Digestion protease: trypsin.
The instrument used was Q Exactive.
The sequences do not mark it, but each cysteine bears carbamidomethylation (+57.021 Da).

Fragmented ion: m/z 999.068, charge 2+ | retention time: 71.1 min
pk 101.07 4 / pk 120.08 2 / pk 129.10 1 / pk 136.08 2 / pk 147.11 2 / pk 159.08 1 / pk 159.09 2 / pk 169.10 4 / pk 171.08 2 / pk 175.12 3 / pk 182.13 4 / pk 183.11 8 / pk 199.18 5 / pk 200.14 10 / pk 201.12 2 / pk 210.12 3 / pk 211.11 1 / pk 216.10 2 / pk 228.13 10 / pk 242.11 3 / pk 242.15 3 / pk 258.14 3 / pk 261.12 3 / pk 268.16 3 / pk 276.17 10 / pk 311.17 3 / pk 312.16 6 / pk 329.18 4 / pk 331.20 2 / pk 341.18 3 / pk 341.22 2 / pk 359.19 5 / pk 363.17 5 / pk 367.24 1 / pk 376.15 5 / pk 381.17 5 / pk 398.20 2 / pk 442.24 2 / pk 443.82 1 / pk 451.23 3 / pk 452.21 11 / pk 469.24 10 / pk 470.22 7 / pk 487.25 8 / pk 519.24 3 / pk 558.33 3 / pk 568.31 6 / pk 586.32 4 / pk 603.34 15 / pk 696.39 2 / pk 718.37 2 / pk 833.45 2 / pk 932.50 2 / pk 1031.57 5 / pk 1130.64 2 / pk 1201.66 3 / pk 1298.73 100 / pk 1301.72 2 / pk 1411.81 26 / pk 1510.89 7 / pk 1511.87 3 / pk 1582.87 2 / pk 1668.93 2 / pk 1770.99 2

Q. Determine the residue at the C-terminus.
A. R (arginine).

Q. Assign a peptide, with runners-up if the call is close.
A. {"QVTSAVLPAVVTLDVVETR": 0.99}

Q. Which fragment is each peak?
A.
  1298.73 y12+
  1411.81 y13+
  603.34 y5+
  200.14 a2+
  469.24 b5-H2O+
  276.17 y2+
  228.13 b2+
  183.11 internal VT-H2O
  487.25 b5+
  1510.89 y14+
  470.22 b5-NH3+
  568.31 b6-H2O+
  312.16 b3-NH3+
  1031.57 y9+
  359.19 internal VTSA
  586.32 b6+
  101.07 a1+
  169.10 internal PA
  329.18 b3+
  210.12 b2-H2O+
  175.12 y1+
  311.17 b3-H2O+
  268.16 internal PAV
  258.14 internal SAV
  1201.66 y11+
  558.33 a6+
  201.12 internal VT
  1130.64 y10+
  932.50 y8+
  1668.93 y16+
  718.37 y6+
  398.20 b4-H2O+
  159.08 internal SA
  367.24 internal PAVV
  211.11 b2-NH3+

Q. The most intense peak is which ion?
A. The peak at m/z 1298.73 belongs to y12+, i.e. the last 12 residues (PAVVTLDVVETR), charge 1+.

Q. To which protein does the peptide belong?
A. Do family serine endopeptidase (FUT82_02860, A0A0B7GXS8, Treponema phagedenis), residues 66 to 84.

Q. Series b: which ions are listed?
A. b2, b3, b5 and b6.

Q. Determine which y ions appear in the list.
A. y1, y2, y5, y6, y8, y9, y10, y11, y12, y13, y14 and y16.